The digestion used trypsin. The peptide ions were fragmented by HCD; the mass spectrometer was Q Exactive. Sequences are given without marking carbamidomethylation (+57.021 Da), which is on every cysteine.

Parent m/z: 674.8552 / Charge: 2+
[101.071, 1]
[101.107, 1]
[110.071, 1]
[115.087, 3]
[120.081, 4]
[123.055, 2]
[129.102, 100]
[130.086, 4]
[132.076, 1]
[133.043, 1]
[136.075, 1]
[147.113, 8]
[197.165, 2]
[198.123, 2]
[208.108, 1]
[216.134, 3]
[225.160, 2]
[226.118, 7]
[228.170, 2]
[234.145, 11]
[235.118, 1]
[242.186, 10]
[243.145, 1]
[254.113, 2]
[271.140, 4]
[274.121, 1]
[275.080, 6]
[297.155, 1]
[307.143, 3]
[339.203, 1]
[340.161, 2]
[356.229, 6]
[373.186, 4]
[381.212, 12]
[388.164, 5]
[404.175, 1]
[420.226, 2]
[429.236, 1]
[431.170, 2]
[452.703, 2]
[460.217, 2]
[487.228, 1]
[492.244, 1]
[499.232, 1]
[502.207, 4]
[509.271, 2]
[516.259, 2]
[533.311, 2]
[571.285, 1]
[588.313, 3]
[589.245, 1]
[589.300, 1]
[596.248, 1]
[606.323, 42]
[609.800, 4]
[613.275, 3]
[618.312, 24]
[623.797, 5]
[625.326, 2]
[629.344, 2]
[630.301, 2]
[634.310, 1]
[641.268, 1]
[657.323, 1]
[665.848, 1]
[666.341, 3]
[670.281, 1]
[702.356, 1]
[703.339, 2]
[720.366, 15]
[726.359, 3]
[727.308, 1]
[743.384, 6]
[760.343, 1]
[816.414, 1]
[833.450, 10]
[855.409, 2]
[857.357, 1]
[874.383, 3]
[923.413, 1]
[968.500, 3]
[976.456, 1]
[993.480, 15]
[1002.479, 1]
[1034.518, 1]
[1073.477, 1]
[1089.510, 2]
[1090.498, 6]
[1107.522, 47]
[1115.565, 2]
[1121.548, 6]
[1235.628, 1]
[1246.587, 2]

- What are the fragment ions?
  129.102	y1-H2O
1107.522	y9
606.323	y5
618.312	y10++
993.480	y8
720.366	y6
381.212	y3
234.145	y2
833.450	y7
242.186	b2
147.113	y1
226.118	internal-PQ
275.080	internal-NC
743.384	b6
1090.498	y9-NH3
356.229	b3
388.164	internal-NCL
130.086	y1-NH3
502.207	internal-NCLN
120.081	Imm-F
609.800	y10-NH3++
373.186	internal-PQF
968.500	b8
666.341	p-NH3++
726.359	b6-NH3
588.313	y5-H2O
216.134	y2-H2O
629.344	b5
460.217	internal-PQFS
516.259	b4
703.339	y6-NH3
1115.565	b9
509.271	y4
340.161	internal-NPQ
1089.510	y9-H2O
225.160	b2-NH3
198.123	internal-PQ-CO
976.456	y8-NH3
1235.628	y10
665.848	p-H2O++
589.300	y5-NH3
487.228	internal-NPQF
702.356	y6-H2O
243.145	internal-KN
499.232	b4-NH3
492.244	y4-NH3
339.203	b3-NH3
101.107	Imm-K
101.071	Imm-Q
274.121	internal-CL
133.043	Imm-C(cam)

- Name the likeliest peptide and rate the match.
  IKNCLNPQFSK
Certainty: firm, 99%

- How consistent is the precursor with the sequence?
  Since the calculated m/z is 674.8557, the error works out to -0.8 ppm.

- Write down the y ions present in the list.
  y1, y2, y3, y4, y5, y6, y7, y8, y9 and y10.

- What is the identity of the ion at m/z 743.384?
  The peak at m/z 743.384 is assigned to b6, which represents the first 6 residues (IKNCLN), charge 1+.